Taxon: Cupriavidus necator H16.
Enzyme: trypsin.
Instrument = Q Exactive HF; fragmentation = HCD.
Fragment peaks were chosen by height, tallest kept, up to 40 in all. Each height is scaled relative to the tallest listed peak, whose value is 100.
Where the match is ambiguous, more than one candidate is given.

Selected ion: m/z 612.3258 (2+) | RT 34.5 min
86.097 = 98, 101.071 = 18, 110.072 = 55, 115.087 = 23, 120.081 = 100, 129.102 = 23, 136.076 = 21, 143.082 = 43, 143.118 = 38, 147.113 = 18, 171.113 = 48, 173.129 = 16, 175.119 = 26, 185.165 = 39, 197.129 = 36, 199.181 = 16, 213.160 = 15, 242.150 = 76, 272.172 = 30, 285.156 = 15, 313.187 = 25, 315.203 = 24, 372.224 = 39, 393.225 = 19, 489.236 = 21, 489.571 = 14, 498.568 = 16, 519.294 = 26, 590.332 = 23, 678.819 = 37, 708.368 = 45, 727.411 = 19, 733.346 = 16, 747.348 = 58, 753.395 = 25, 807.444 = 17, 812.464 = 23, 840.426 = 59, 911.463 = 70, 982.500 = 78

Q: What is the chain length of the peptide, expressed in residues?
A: 13 residues in total.

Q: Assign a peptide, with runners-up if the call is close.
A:
* AAVAASYAFGPAK (prob. 99%)

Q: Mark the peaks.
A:
115.087	a2
120.081	imm(F)
129.102	y1-H2O
136.076	imm(Y)
143.082	b2
143.118	int(AV-CO)
147.113	y1
171.113	int(AV)
242.150	b3
313.187	b4
315.203	y3
372.224	y4
519.294	y5
590.332	y6
753.395	y7
840.426	y8
911.463	y9
982.500	y10

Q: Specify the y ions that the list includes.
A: y1, y3, y4, y5, y6, y7, y8, y9 and y10.